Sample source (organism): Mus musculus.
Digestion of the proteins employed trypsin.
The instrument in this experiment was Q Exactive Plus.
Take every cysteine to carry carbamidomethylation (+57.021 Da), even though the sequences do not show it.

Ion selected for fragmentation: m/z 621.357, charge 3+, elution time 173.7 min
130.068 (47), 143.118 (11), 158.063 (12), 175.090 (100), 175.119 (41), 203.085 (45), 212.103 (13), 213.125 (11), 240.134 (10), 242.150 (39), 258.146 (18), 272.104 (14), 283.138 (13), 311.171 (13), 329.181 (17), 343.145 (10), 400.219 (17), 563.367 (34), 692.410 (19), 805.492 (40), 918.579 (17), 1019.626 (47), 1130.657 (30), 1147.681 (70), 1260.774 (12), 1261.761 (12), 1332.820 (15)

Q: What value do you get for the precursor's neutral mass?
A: First m/z − 1.00728, then × 3: 1861.049 Da.

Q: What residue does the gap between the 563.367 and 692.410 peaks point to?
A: A difference of 129.043 is observed; it matches glutamate (E), residue mass 129.043.

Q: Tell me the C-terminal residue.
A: R = arginine.

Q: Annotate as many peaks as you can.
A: 175.119: y1 +R; 563.367: y4 +FLK; 692.410: y5 +E; 805.492: y6 +L; 918.579: y7 +L; 1019.626: y8 +T; 1147.681: y9 +Q; 1260.774: y10 +I; 203.085: b2 +MA; 1130.657: y9-17; 272.104: b3-18; 343.145: b4-18; 175.090: a2; 240.134: int. SAV-18; 242.150: int. IQ; 258.146: int. SAV; 329.181: int. ASAV

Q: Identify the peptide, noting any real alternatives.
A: MASAVAAIQTLLEFLKR
Est. probability: 99%
Runners-up: nothing close

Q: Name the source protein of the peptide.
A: Translation initiation factor eIF2B subunit alpha (Eif2b1, Q99LC8), residues 20 to 36.

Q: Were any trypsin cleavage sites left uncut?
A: 1 skipped, after K16.

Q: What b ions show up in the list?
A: b2.